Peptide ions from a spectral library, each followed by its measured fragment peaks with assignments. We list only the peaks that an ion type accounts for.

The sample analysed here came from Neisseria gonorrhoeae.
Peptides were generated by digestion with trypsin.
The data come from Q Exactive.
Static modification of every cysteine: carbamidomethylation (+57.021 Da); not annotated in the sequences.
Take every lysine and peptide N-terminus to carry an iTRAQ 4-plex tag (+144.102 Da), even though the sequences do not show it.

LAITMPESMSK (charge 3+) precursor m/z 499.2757
145.109   35.3 tag ion;
199.108   17.9 PE-CO internal;
227.103   16.1 PE internal;
230.199   12.6 a1;
258.194   22.8 b1;
291.215   87.8 y1;
314.136   5.4 PES internal;
329.231   39.3 b2;
378.247   60.5 y2;
414.321   16.6 a3;
442.315   39.3 b3;
509.288   16.5 y3;
525.352   100.0 b4-H2O;
543.361   26.4 b4;
579.292   5.2 y4-NH3;
596.320   54.0 y4;
656.392   11.7 b5-H2O;
674.405   10.9 b5;
707.353   14.6 y5-H2O;
725.361   20.2 y5;
822.416   11.1 y6
Chance of being right: 99%

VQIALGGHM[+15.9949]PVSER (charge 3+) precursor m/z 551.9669
110.072   92.8 immonium H;
145.109   46.8 tag ion;
175.119   41.4 y1;
372.236   38.5 b2;
485.322   34.8 b3;
556.358   54.8 b4;
587.314   100.0 y5;
670.351   44.4 y6-CH4SO;
726.462   13.0 b6;
783.488   27.9 b7;
921.454   17.0 y9-CH4SO
Chance of being right: 98%

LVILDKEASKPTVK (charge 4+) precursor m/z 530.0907
145.109   29.2 tag ion;
230.199   9.2 a1;
258.194   16.6 b1;
291.215   59.7 y1;
357.262   14.6 b2;
390.283   16.0 y2;
470.347   9.1 b3;
491.337   9.3 y3;
560.314   18.3 KEAS internal;
588.385   44.1 y4;
698.461   9.2 b5;
1018.644   12.5 y7;
1419.892   65.6 y9;
1647.988   13.4 y11;
1860.153   32.6 y13;
2117.342   100.0 precursor
Chance of being right: 99%

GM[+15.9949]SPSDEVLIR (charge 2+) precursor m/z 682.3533
145.109   26.9 tag ion;
174.135   13.1 a1;
175.119   38.3 y1;
202.131   15.6 b1;
500.355   21.1 y4;
629.398   51.5 y5;
671.312   19.3 b6-CH4SO;
673.843   11.4 precursor-NH3++;
800.355   22.5 b7-CH4SO;
864.353   10.4 b7;
928.510   100.0 y8;
1015.547   26.3 y9;
1098.584   28.5 y10-CH4SO
Chance of being right: 99%

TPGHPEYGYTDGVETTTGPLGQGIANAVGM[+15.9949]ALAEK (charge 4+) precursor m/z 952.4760
110.072   13.3 immonium H;
145.109   16.5 tag ion;
246.157   16.8 b1;
291.215   55.1 y1;
420.258   29.7 y2;
491.295   60.3 y3;
509.298   14.2 a4;
537.290   47.0 b4;
604.378   33.8 y4;
675.419   25.0 y5;
815.478   67.7 y7-CH4SO;
822.446   16.3 y6;
879.474   65.2 y7;
914.546   30.8 y8-CH4SO;
978.544   16.4 y8;
979.535   14.8 y19++;
1099.619   15.5 y10-CH4SO;
1118.542   13.2 a9;
1146.534   26.0 b9;
1170.656   15.1 y11-CH4SO;
1362.627   50.9 b11;
1419.641   100.0 b12;
1490.698   22.4 a13;
1518.689   36.9 b13;
1647.738   65.7 b14;
1730.792   28.8 b15-H2O;
1748.790   24.3 b15;
1989.901   36.7 b18-H2O;
2218.050   14.0 b20;
2460.131   21.4 b23
Chance of being right: 99%